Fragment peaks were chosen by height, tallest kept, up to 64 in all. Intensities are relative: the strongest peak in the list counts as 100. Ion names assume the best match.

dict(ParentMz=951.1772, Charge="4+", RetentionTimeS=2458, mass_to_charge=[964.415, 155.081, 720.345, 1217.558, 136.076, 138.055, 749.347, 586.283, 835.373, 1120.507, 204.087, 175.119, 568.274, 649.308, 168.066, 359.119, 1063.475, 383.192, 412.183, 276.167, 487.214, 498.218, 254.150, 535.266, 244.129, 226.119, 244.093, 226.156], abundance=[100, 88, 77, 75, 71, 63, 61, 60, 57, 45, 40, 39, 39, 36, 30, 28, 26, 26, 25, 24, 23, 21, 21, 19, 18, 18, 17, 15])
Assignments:
ion	m/z
y1 +R	175.119
y2 +T	276.167
y4 +C[Carbamidomethyl]V	535.266
y5 +N	649.308
y6 +A	720.345
y7 +D	835.373
y8 +E	964.415
y9 +V	1063.475
y10 +G	1120.507
y11 +P	1217.558
b2 +[Carbamidomethyl]-AD	244.093
b3 +D	359.119
b4 +K	487.214
b5 +V	586.283
b6 +Y	749.347
b5-18	568.274
int PG	155.081
int DK	244.129
int PGV	254.150
int PGVE	383.192
int PGEQ	412.183
int PGVED	498.218
imm. Y	136.076
Peptide matches:
1. [Carbamidomethyl]-ADDKVYPGEQYTYVMHASQEQSPGVEDANC[Carbamidomethyl]VTR 0.40
Neutral mass: 3800.680 Da

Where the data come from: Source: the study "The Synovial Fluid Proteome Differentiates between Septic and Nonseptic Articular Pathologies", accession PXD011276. Sample: Equus caballus. Sample conditions: material: synovial fluid; health: osteochondrosis; extract: ProteoMiner low-abundance protein enrichment, on-bead tryptic digest. The proteins underwent trypsin digestion. The measurements were made on Q Exactive.